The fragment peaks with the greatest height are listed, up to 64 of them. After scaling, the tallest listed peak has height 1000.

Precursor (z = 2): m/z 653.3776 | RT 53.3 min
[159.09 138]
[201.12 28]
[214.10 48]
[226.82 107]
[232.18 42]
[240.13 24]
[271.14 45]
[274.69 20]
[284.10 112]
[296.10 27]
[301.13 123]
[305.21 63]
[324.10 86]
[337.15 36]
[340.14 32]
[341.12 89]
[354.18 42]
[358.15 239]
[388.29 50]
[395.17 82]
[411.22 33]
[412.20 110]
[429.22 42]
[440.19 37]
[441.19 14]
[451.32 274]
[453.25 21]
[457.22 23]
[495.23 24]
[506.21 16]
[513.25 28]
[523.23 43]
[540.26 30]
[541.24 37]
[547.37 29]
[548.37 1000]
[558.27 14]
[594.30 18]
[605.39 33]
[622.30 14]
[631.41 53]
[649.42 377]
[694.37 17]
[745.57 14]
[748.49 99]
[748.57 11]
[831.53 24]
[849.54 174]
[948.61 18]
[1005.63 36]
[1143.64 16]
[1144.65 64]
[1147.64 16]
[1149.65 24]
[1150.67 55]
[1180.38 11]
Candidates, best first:
- WNGVTVTPK(tmtpro) (99%)
Mods: a TMTpro tag on K9; Calculated monoisotopic mass: 1304.7413 Da; Explained intensity: 73%; Bonds covered: 7 of 8; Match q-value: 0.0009; Observed mass: 1304.741 Da; Residues whose order the peaks leave open: W1-N2
Fragment matches: {"548.37": "y2", "649.42": "y3", "451.32": "y1", "358.15": "b3", "849.54": "y5", "159.09": "imm. W", "301.13": "b2", "284.10": "b2-NH3", "748.49": "y4", "341.12": "b3-NH3", "305.21": "intact tag", "631.41": "y3-H2O", "271.14": "internal NGV", "429.22": "a4", "541.24": "b5-NH3", "440.19": "b4-NH3", "1005.63": "y7", "340.14": "b3-H2O", "540.26": "b5-H2O", "201.12": "internal VT", "831.53": "y5-H2O", "457.22": "b4", "948.61": "y6", "558.27": "b5"}

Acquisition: The digestion used trypsin. Data were collected on Orbitrap Fusion Lumos.